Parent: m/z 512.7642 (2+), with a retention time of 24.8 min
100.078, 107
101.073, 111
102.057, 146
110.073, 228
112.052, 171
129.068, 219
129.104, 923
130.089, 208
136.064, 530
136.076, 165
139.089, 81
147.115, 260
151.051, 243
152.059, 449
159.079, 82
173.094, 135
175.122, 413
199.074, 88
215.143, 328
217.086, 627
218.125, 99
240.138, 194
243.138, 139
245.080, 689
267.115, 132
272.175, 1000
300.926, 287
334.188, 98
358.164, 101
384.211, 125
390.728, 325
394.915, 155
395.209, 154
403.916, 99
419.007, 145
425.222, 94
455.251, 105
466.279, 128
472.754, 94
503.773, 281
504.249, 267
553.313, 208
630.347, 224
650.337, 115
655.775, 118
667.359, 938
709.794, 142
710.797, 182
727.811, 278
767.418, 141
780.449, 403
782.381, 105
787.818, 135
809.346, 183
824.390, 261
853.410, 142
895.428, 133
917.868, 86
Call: DEINSYKR (prob. 0.99)
Modifications: none
Molecular formula: C43H69N13O16
Calculated monoisotopic mass: 1023.4985 Da
Precursor mass error: +14.9 ppm
Intensity explained: 34%
Bonds covered: 6 of 7
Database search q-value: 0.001
What each peak is:
100.078, 107 [none]
101.073, 111 [none]
102.057, 146 [imm(E)]
110.073, 228 [none]
112.052, 171 [none]
129.068, 219 [none]
129.104, 923 [none]
130.089, 208 [none]
136.064, 530 [none]
136.076, 165 [imm(Y)]
139.089, 81 [none]
147.115, 260 [none]
151.051, 243 [none]
152.059, 449 [none]
159.079, 82 [none]
173.094, 135 [none]
175.122, 413 [y1+]
199.074, 88 [none]
215.143, 328 [none]
217.086, 627 [a2+]
218.125, 99 [none]
240.138, 194 [none]
243.138, 139 [none]
245.080, 689 [b2+]
267.115, 132 [none]
272.175, 1000 [none]
300.926, 287 [none]
334.188, 98 [y5++]
358.164, 101 [b3+]
384.211, 125 [none]
390.728, 325 [y6++]
394.915, 155 [none]
395.209, 154 [none]
403.916, 99 [none]
419.007, 145 [none]
425.222, 94 [none]
455.251, 105 [y7++]
466.279, 128 [y3+]
472.754, 94 [none]
503.773, 281 [none]
504.249, 267 [precursor-NH3++]
553.313, 208 [y4+]
630.347, 224 [none]
650.337, 115 [y5-NH3+]
655.775, 118 [none]
667.359, 938 [y5+]
709.794, 142 [none]
710.797, 182 [none]
727.811, 278 [none]
767.418, 141 [none]
780.449, 403 [y6+]
782.381, 105 [none]
787.818, 135 [none]
809.346, 183 [none]
824.390, 261 [none]
853.410, 142 [none]
895.428, 133 [none]
917.868, 86 [none]

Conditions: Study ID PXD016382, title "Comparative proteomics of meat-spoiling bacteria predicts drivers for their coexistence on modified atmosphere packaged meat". The sample: material: bacterial cells; medium: meat simulation medium; time: exponential growth phase. The proteins underwent trypsin digestion. Setup: Q Exactive HF-X, HCD.